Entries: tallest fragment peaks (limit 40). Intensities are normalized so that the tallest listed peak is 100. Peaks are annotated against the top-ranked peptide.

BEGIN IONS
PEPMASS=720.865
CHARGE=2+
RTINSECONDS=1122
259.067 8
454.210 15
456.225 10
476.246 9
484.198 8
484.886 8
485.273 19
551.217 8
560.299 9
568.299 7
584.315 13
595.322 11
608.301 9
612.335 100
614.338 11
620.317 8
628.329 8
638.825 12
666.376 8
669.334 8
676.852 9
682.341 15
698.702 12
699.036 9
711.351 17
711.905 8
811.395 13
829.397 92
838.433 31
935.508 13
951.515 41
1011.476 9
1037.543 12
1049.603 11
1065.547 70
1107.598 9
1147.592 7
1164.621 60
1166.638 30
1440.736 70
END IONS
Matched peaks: b5 = 612.335; int(PEINVE) = 682.341; y7-H2O = 811.395; y7 = 829.397; b7 = 838.433; b8 = 951.515; b9 = 1065.547; b10-NH3 = 1147.592; b10 = 1164.621
Peptide call: LQLEQPEINVEE
Reliability: fairly confident
Lower-ranked matches: n/a
PTMs: none
Theoretical neutral mass: 1439.7144 Da
Intensity explained: 52%
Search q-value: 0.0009
Protein: NACHT_N domain-containing protein (CELE_Y47H9C.8, Q9U2B1)
Neutral mass: 1439.715 Da
Order taken from the database: L1-Q5, P6-E7

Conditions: Sample source (organism): Caenorhabditis elegans. Peptides were produced with Glu-C as the protease.